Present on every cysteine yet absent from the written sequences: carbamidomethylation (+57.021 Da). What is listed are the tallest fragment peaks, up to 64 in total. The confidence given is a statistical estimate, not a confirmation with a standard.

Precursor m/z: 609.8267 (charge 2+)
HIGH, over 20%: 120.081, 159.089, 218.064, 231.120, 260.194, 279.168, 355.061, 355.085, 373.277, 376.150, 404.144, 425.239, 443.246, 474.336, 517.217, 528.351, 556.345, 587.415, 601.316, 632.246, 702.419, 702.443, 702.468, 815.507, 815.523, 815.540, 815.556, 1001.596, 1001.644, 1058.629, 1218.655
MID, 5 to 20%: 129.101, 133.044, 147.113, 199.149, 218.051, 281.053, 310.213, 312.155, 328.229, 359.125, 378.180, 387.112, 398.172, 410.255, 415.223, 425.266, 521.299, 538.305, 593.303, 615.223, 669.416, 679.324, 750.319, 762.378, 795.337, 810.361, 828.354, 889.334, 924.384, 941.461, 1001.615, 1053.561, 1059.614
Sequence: CGWLDLTLLK (0.99)
Modifications: only the fixed ones
Chemical formula: C56H91N13O15S
Monoisotopic mass: 1217.6478 Da
Precursor error: -7.4 ppm
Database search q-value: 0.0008
Neutral mass: 1217.639 Da
Residues the ladder does not order: none
Annotated peaks: 404.14 (b3), 702.44 (y6), 1218.66 (parent), 815.52 (y7), 1001.60 (y8), 587.42 (y5), 474.34 (y4), 159.09 (Imm-W), 1058.63 (y9), 373.28 (y3), 376.15 (a3), 260.19 (y2), 601.32 (parent-NH3++), 632.25 (b5), 517.22 (b4), 133.04 (a1), 129.10 (y1-H2O), 147.11 (y1), 521.30 (y9-NH3++), 941.46 (b8-H2O)

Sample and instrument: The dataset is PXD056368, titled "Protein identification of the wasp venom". Descriptive proteome analysis of the venom of the wasp Vespa mandarinia, alongside peptidome and metabolome analyses, to catalogue venom proteins, toxic peptides and bioactive metabolites. This dataset has a single proteomics run and no comparison groups. Experimental condition: organism: Vespa mandarinia; material: venom sac (female wasp); extract: acetone-precipitated protein, SDS-PAGE in-gel tryptic digest. The proteins were cleaved with trypsin. Instrument for these spectra: TripleTOF 5600+.